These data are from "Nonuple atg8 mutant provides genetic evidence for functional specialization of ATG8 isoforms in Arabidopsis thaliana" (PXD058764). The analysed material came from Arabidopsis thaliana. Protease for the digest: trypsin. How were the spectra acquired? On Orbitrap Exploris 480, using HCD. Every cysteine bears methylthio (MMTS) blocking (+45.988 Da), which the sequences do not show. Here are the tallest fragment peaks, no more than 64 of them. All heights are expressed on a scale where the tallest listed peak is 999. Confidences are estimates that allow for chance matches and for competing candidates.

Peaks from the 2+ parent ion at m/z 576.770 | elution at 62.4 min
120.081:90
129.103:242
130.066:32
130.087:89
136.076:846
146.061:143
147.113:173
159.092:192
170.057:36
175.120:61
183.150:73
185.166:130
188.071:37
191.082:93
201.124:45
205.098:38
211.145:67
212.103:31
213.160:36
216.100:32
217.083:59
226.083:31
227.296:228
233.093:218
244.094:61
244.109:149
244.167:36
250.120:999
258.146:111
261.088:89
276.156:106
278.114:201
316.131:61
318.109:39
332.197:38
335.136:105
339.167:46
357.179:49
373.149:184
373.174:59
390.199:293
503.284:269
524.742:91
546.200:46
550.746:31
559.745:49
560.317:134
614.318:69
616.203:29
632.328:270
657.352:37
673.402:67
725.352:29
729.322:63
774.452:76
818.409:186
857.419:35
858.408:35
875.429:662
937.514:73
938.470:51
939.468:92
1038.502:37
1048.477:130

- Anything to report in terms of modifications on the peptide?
  No, there is none to report.

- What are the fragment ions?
  y1 +K 147.113, y2 +E 276.156, y3 +N 390.199, y4 +I 503.284, y5 +E 632.328, y6 +W 818.409, y7 +G 875.429, y8 +Y 1038.502, b2 +NY 278.114, b3 +G 335.136, y1-H2O 129.103, y1-NH3 130.087, y2-H2O 258.146, y3-NH3 373.174, y5-H2O 614.318, y7-H2O 857.419, y7-NH3 858.408, b2-NH3 261.088, b3-NH3 318.109, a2 250.120, internal NE-CO 216.100, internal NE-H2O 226.083, internal NE 244.094, internal GW 244.109, internal WE 316.131, internal EIN-H2O 339.167, internal EIN 357.179, internal GWE 373.149, imm(Y) 136.076, imm(W) 159.092

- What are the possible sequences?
  - NYGWEINEK	secure

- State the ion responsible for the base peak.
  The ion at m/z 250.120 is a2, corresponding to the first 2 residues (NY), charge 1+, minus CO.

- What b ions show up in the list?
  b2 and b3.

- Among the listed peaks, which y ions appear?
  y1, y2, y3, y4, y5, y6, y7 and y8.